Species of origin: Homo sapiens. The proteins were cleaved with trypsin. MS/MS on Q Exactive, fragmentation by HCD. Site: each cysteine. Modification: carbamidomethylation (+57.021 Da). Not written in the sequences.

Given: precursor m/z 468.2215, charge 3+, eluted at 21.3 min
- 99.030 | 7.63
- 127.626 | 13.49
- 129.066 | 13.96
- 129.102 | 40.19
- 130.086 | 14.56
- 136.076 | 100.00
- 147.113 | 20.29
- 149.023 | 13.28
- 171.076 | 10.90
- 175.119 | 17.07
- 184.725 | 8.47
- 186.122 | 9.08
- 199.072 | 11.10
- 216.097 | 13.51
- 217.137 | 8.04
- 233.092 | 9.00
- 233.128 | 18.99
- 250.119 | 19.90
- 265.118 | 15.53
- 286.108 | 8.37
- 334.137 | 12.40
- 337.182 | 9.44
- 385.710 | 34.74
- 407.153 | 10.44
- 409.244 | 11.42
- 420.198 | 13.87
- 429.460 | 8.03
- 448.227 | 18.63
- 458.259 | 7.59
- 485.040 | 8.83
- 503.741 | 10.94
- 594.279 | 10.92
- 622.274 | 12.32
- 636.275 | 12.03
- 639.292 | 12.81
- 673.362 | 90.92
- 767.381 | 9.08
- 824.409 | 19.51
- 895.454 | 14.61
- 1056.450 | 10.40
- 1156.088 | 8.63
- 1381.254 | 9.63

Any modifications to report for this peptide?
Modifications to report: none.

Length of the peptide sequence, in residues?
12 amino acid residues.

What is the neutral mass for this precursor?
1401.643 Da, i.e. (m/z − 1.00728) × 3.

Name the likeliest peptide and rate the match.
TNYEAGKDDYVK
Conf.: high

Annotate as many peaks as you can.
147.113 (y1); 409.244 (y3); 639.292 (y5); 767.381 (y6); 824.409 (y7); 895.454 (y8); 448.227 (y8 2+); 594.279 (y10 2+); 216.097 (b2); 129.102 (y1-H2O); 130.086 (y1-NH3); 622.274 (y5-NH3); 503.741 (y9-H2O 2+); 199.072 (b2-NH3); 407.153 (int. NYE); 136.076 (immonium Y)

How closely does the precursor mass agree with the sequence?
Theoretical m/z = 468.2210, thus error = +1.0 ppm.